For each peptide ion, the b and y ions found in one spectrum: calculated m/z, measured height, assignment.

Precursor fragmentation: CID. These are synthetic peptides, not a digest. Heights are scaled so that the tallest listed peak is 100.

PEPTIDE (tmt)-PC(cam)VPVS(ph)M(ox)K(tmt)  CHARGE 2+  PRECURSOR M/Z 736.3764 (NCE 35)
376.276,100 y1
487.254,16 b2
493.253,3 y6++
523.311,15 y2
573.268,12 y7++
586.322,37 b3
683.375,6 b4
690.310,19 y3
782.443,4 b5
789.378,10 y4
886.431,20 y5
949.442,6 b6
985.499,3 y6
1096.477,30 b7
1145.530,19 y7

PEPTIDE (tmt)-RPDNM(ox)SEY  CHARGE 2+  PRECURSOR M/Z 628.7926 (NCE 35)
182.081,1 y1
356.701,7 b4++
386.271,11 b1
398.156,4 y3
430.218,5 b5++
473.734,6 b6++
483.324,2 b2
538.256,64 b7++
545.191,2 y4
598.351,100 b3
659.234,14 y5
712.394,3 b4
859.429,1 b5
871.314,9 y7
946.461,1 b6
1075.504,2 b7

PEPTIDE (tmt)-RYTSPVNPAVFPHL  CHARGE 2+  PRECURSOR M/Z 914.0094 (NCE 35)
269.161,7 y2
366.214,29 y3
386.271,3 b1
513.282,14 y4
524.293,9 b7++
549.335,2 b2
572.819,11 b8++
608.338,36 b9++
612.350,6 y5
639.846,1 y12++
650.382,4 b3
657.872,50 b10++
683.388,6 y6
721.377,2 y13++
731.406,54 b11++
737.414,7 b4
780.440,34 y7
834.467,19 b5
848.462,81 b13++
894.483,6 y8
933.536,10 b6
993.552,1 y9
1047.578,41 b7
1090.604,8 y10
1144.631,2 b8
1177.636,3 y11
1215.668,13 b9
1314.737,71 b10
1441.747,3 y13
1461.805,100 b11

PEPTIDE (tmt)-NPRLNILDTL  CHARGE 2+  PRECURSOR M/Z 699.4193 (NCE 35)
344.213,4 b1
412.751,2 b5++
461.261,1 y4
469.293,3 b6++
525.835,7 b7++
527.816,2 y9++
574.345,1 y5
583.348,100 b8++
597.367,2 b3
633.872,32 b9++
937.578,1 b6
1050.662,1 b7
1054.625,4 y9
1165.689,2 b8

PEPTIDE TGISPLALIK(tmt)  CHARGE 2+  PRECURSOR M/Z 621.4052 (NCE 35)
272.160,4 b3
359.193,16 b4
376.276,100 y1
393.786,7 y5++
442.313,50 y6++
456.245,16 b5
485.829,41 y7++
489.360,75 y2
542.371,13 y8++
569.329,20 b6
570.881,13 y9++
602.444,65 y3
640.366,17 b7
673.481,27 y4
753.451,32 b8
786.565,11 y5
866.535,40 b9
883.618,51 y6
970.650,14 y7
1083.734,32 y8

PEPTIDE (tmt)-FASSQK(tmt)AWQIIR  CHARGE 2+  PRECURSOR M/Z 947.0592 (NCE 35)
288.203,3 y2
377.239,21 b1
401.287,6 y3
448.276,16 b2
529.346,11 y4
535.308,10 b3
554.332,3 b6++
572.364,4 y7++
589.850,11 b7++
622.340,3 b4
636.393,6 y8++
682.890,14 b8++
715.425,14 y5
723.425,21 y10++
746.919,74 b9++
750.398,10 b5
786.462,21 y6
803.461,100 b10++
860.003,7 b11++
1107.656,14 b6
1143.720,11 y7
1178.693,16 b7
1271.779,6 y8
1358.811,7 y9
1364.773,9 b8
1445.843,11 y10
1492.831,7 b9
1516.880,11 y11
1605.915,4 b10
1718.999,10 b11

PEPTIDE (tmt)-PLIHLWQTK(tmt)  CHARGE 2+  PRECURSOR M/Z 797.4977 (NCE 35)
376.276,36 y1
402.271,2 b5++
440.307,57 b2
477.323,33 y2
495.310,21 b6++
521.306,38 y6++
553.391,64 b3
559.340,2 b7++
605.382,33 y3
609.863,2 b8++
634.390,5 y8++
690.450,71 b4
791.461,14 y4
803.534,21 b5
904.545,55 y5
989.613,17 b6
1041.604,100 y6
1117.672,21 b7
1154.688,24 y7
1218.720,10 b8
1267.772,5 y8

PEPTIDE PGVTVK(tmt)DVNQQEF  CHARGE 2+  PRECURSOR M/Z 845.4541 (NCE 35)
254.150,3 b3
295.129,1 y2
355.198,4 b4
406.266,3 b6++
423.187,7 y3
454.266,4 b5
463.779,3 b7++
513.313,4 b8++
551.246,5 y4
570.335,7 b9++
634.364,11 b10++
665.289,10 y5
668.359,2 y9++
698.393,35 b11++
718.883,2 y10++
762.915,100 b12++
764.357,35 y6
768.417,4 y11++
796.928,2 y12++
811.524,43 b6
879.384,2 y7
926.551,36 b7
1025.619,45 b8
1139.662,22 b9
1236.642,21 y8
1267.721,20 b10
1335.711,7 y9
1395.779,1 b11
1436.758,4 y10
1535.827,3 y11